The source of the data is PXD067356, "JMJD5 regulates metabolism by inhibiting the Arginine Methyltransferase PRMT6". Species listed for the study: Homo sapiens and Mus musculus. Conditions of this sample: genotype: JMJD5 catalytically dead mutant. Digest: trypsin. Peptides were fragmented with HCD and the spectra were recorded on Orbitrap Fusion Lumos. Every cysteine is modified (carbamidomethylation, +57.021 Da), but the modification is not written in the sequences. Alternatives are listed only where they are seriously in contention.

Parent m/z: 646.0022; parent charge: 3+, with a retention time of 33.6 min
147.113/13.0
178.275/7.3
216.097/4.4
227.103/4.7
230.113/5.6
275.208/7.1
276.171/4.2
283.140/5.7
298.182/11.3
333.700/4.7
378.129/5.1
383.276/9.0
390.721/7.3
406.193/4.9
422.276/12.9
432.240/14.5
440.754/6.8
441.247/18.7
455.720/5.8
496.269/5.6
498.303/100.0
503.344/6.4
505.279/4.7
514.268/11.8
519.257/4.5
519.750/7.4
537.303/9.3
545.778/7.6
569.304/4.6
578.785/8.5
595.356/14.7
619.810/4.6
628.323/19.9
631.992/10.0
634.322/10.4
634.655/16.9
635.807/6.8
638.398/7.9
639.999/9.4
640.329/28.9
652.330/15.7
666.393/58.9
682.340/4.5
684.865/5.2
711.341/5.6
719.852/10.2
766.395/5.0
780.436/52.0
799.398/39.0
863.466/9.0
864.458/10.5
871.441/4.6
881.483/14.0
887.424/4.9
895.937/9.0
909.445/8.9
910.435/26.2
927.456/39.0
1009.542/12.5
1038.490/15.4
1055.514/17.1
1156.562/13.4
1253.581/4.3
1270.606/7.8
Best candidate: RLLDPANTQQFDDFKK
Posterior probability: 99%
Modified residues: none | Formula: C86H134N24O27 | Monoisotopic mass: 1934.9850 Da | Intensity explained: 84% | Bond coverage: 13 of 15
Fragment matches: 147.113 y1, 275.208 y2, 422.276 y3, 537.303 y4, 652.330 y5, 799.398 y6, 927.456 y7, 1055.514 y8, 1156.562 y9, 578.785 y9^2+, 1270.606 y10, 635.807 y10^2+, 719.852 y12^2+, 383.276 b3, 498.303 b4, 595.356 b5, 298.182 b5^2+, 666.393 b6, 333.700 b6^2+, 780.436 b7, 390.721 b7^2+, 881.483 b8, 441.247 b8^2+, 1009.542 b9, 505.279 b9^2+, 569.304 b10^2+, 634.322 y5-H2O, 909.445 y7-H2O, 910.435 y7-NH3, 455.720 y7-NH3^2+, 1038.490 y8-NH3, 519.257 y8-H2O^2+, 519.750 y8-NH3^2+, 1253.581 y10-NH3, 711.341 y12-NH3^2+, 863.466 b8-H2O, 864.458 b8-NH3, 432.240 b8-H2O^2+, 496.269 b9-H2O^2+, 638.398 a6, 639.999 p-H2O^3+, 640.329 p-NH3^3+, 216.097 internal NT, 230.113 internal TQ, 276.171 internal FK, 283.140 internal PAN, 378.129 internal FDD